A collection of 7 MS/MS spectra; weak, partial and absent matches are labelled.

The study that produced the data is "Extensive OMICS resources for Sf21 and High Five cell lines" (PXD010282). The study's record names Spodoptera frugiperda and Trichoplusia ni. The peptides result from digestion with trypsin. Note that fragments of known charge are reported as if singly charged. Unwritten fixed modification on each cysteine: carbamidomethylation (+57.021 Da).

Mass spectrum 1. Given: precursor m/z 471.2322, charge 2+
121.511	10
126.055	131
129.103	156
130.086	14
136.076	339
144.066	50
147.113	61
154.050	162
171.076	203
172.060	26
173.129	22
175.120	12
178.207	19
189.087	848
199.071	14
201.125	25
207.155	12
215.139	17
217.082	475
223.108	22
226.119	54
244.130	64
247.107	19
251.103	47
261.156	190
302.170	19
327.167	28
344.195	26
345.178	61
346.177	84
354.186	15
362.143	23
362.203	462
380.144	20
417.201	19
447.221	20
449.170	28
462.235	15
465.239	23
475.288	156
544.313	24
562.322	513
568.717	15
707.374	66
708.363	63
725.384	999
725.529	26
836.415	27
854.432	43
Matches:
1. SEYSITNK	99%
Explained peaks: 129.103 -> y1-H2O; 130.086 -> y1-NH3; 136.076 -> imm. Y; 147.113 -> y1; 173.129 -> internal-SI-CO; 189.087 -> a2; 199.071 -> b2-H2O; 201.125 -> internal-SI; 215.139 -> internal-IT; 217.082 -> b2; 223.108 -> internal-YS-CO; 244.130 -> y2-NH3; 251.103 -> internal-YS; 261.156 -> y2; 302.170 -> internal-SIT; 344.195 -> y3-H2O; 345.178 -> y3-NH3; 354.186 -> y6-H2O^2+; 362.203 -> y3; 380.144 -> b3; 449.170 -> b4-H2O; 475.288 -> y4; 544.313 -> y5-H2O; 562.322 -> y5; 707.374 -> y6-H2O; 708.363 -> y6-NH3; 725.384 -> y6; 836.415 -> y7-H2O; 854.432 -> y7

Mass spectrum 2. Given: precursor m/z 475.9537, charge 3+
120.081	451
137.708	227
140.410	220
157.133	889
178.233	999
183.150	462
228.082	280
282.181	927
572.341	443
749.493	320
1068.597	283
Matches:
1. AIPLAIFQSPAAVK	60%
2. none of these	40%
Explained peaks: 120.081 -> imm. F; 157.133 -> a2; 282.181 -> b3; 572.341 -> y6

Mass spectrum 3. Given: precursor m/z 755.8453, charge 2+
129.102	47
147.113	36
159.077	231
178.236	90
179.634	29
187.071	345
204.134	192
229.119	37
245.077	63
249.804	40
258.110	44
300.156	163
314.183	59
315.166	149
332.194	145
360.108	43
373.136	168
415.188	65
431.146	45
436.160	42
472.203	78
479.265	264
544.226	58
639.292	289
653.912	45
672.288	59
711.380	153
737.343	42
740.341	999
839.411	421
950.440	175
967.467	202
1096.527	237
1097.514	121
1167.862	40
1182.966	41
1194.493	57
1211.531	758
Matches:
1. DAIDEQVTCFQGK	99%
Explained peaks: 129.102 -> y1-H2O; 147.113 -> y1; 159.077 -> a2; 187.071 -> b2; 204.134 -> y2; 229.119 -> internal-ID; 245.077 -> internal-DE; 258.110 -> internal-EQ; 300.156 -> b3; 314.183 -> y3-H2O; 315.166 -> y3-NH3; 332.194 -> y3; 373.136 -> internal-DEQ; 415.188 -> b4; 472.203 -> internal-DEQV; 479.265 -> y4; 544.226 -> b5; 639.292 -> y5; 672.288 -> b6; 740.341 -> y6; 839.411 -> y7; 950.440 -> y8-NH3; 967.467 -> y8; 1096.527 -> y9; 1211.531 -> y10

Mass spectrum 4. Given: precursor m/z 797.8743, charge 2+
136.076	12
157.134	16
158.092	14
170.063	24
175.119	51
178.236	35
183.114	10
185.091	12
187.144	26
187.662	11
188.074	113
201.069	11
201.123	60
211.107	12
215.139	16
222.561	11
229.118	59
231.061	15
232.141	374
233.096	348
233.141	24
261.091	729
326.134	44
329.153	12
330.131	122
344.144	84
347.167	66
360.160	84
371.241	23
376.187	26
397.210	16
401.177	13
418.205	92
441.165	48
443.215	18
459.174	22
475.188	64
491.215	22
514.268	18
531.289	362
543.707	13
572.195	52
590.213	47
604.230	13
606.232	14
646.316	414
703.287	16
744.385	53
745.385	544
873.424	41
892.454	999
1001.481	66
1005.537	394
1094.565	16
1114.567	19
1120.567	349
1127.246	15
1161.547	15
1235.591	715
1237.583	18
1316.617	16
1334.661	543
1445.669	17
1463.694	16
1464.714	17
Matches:
1. MEVDDLFVDLADGR	99%
Explained peaks: 158.092 -> y1-NH3; 175.119 -> y1; 201.123 -> internal-EV-CO; 211.107 -> internal-EV-H2O; 229.118 -> internal-EV; 231.061 -> internal-DD; 232.141 -> y2; 233.096 -> a2; 261.091 -> b2; 326.134 -> internal-EVD-H2O; 330.131 -> internal-VDD; 344.144 -> internal-EVD; 347.167 -> y3; 360.160 -> b3; 376.187 -> internal-DLF; 401.177 -> y4-NH3; 418.205 -> y4; 443.215 -> internal-VDDL; 459.174 -> internal-EVDD; 475.188 -> b4; 491.215 -> internal-DDLF; 514.268 -> y5-NH3; 531.289 -> y5; 590.213 -> b5; 646.316 -> y6; 745.385 -> y7; 892.454 -> y8; 1005.537 -> y9; 1120.567 -> y10; 1235.591 -> y11; 1334.661 -> y12; 1463.694 -> y13

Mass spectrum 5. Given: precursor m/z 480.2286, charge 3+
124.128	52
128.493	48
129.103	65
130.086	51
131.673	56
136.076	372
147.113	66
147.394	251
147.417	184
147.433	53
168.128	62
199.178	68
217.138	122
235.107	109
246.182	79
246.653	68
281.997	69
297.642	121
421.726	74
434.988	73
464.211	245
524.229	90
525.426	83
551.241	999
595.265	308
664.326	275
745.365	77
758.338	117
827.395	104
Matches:
1. QFQHAYISSSDR	90%
Explained peaks: 136.076 -> imm. Y; 235.107 -> internal-AY; 297.642 -> b5-H2O^2+; 464.211 -> y4; 524.229 -> b4-NH3; 551.241 -> y5; 595.265 -> b5-NH3; 664.326 -> y6; 758.338 -> b6-NH3; 827.395 -> y7

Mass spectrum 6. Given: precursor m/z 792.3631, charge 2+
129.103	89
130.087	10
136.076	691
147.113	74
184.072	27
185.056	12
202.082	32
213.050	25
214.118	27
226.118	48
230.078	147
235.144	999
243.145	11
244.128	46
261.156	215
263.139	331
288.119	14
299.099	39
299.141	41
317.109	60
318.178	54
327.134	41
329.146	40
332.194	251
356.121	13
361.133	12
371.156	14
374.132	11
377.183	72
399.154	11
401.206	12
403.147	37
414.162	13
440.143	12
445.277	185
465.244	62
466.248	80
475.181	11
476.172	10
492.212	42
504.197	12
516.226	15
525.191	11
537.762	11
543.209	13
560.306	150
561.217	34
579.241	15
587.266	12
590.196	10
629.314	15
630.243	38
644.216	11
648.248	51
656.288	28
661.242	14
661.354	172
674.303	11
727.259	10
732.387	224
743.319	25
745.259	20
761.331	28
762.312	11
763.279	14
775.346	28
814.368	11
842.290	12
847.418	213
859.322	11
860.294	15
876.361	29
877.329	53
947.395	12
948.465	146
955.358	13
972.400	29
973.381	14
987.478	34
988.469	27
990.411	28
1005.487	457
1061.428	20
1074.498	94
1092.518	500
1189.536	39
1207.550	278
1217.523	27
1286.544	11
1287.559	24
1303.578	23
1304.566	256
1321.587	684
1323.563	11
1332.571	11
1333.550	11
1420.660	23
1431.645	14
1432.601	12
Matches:
1. YVNDSGTDATDIANK	99%
Explained peaks: 129.103 -> y1-H2O; 130.087 -> y1-NH3; 136.076 -> imm. Y; 147.113 -> y1; 202.082 -> internal-ND-CO; 214.118 -> internal-VN; 230.078 -> internal-ND; 235.144 -> a2; 243.145 -> y2-H2O; 244.128 -> y2-NH3; 261.156 -> y2; 263.139 -> b2; 288.119 -> internal-TDA; 299.099 -> internal-NDS-H2O; 317.109 -> internal-NDS; 329.146 -> internal-VND; 332.194 -> y3; 361.133 -> internal-DSGT; 374.132 -> internal-NDSG; 377.183 -> b3; 401.206 -> internal-ATDI; 403.147 -> internal-DATD; 445.277 -> y4; 475.181 -> b4-NH3; 492.212 -> b4; 537.762 -> y11-H2O^2+; 560.306 -> y5; 579.241 -> b5; 661.354 -> y6; 732.387 -> y7; 847.418 -> y8; 948.465 -> y9; 987.478 -> y10-H2O; 988.469 -> y10-NH3; 1005.487 -> y10; 1074.498 -> y11-H2O; 1092.518 -> y11; 1189.536 -> y12-H2O; 1207.550 -> y12; 1303.578 -> y13-H2O; 1304.566 -> y13-NH3; 1321.587 -> y13; 1323.563 -> b13; 1420.660 -> y14

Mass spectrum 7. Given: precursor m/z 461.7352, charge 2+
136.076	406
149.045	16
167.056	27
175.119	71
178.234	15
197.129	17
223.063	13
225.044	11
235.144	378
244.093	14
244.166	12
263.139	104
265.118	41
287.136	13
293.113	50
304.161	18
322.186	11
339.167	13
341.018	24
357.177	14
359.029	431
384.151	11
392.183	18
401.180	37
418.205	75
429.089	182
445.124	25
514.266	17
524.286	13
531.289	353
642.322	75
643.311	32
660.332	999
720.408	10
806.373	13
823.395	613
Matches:
1. VYELNER	99%
Explained peaks: 136.076 -> imm. Y; 175.119 -> y1; 235.144 -> a2; 244.093 -> internal-NE; 263.139 -> b2; 265.118 -> internal-YE-CO; 287.136 -> y2-NH3; 293.113 -> internal-YE; 304.161 -> y2; 339.167 -> internal-ELN-H2O; 357.177 -> internal-ELN; 392.183 -> b3; 401.180 -> y3-NH3; 418.205 -> y3; 514.266 -> y4-NH3; 531.289 -> y4; 642.322 -> y5-H2O; 643.311 -> y5-NH3; 660.332 -> y5; 806.373 -> y6-NH3; 823.395 -> y6